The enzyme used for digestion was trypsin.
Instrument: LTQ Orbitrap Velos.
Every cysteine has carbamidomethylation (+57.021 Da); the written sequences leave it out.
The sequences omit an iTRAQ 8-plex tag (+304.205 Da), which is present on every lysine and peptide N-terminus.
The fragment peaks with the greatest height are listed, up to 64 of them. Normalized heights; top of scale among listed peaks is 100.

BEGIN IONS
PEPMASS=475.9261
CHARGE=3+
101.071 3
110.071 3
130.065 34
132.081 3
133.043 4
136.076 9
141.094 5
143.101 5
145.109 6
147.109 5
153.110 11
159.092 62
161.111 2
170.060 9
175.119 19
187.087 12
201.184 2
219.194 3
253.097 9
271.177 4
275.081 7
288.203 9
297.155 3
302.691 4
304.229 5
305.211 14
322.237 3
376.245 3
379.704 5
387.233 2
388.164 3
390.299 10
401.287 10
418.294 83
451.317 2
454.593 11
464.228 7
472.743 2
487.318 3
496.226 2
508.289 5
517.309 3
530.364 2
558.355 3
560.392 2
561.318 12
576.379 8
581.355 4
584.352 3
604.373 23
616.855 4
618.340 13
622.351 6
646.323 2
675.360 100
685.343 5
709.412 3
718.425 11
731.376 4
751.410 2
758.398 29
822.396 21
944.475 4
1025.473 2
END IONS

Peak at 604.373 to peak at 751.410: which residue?
The step is 147.037; methionine (M) with oxidation has residue mass 147.035 and matches it.

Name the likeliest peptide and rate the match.
LWM(+15.99)GGCIIR (very high)

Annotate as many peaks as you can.
675.36  y6
418.29  b1
159.09  immonium W
758.40  y7-64
604.37  b2
822.40  y7
175.12  y1
305.21  cleaved tag
618.34  y5
561.32  y4
454.59  precursor-64^3
390.30  a1
401.29  y3
288.20  y2
576.38  a2
275.08  internal GGC
944.48  y8-64
271.18  y2-17
133.04  immonium C(cam)
388.16  internal GGCI
751.41  b3
496.23  y8-17^2